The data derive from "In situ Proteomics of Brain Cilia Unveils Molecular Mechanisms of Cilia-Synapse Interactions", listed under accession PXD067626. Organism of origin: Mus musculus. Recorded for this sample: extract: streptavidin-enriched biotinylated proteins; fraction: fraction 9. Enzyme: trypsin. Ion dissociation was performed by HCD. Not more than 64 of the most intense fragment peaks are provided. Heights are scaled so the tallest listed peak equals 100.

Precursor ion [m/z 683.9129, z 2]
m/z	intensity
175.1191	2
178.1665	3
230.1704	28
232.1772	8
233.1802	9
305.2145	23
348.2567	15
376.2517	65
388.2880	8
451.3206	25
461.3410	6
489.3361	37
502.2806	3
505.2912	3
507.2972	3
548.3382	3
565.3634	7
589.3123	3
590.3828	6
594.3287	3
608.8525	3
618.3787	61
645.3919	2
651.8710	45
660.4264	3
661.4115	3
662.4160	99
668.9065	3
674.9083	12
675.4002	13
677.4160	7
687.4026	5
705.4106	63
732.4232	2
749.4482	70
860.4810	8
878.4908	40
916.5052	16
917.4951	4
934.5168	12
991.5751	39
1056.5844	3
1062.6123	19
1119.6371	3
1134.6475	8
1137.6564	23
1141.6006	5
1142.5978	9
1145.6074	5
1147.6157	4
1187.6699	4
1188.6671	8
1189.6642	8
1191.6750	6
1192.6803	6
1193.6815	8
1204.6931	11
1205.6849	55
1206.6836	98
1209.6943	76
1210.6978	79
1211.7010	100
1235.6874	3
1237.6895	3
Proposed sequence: (+304.21)-AIESPNK(+304.21)
Conf.: 0.99
Monoisotopic mass: 1365.8113 Da; Error: -0.0 ppm; Matched intensity: 48%; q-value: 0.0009; Neutral mass: 1365.811 Da
Ion assignments: 662.4160 (y3); 749.4482 (y4); 376.2517 (b1); 705.4106 (b4); 618.3787 (b3); 878.4908 (y5); 991.5751 (y6); 489.3361 (b2); 451.3206 (y1); 305.2145 (intact tag); 916.5052 (b6); 348.2567 (a1); 675.4002 (prec-NH3++); 674.9083 (prec-H2O++); 860.4810 (y5-H2O); 677.4160 (a4); 565.3634 (y2); 461.3410 (a2); 590.3828 (a3); 687.4026 (b4-H2O); 548.3382 (y2-NH3); 645.3919 (y3-NH3); 732.4232 (y4-NH3)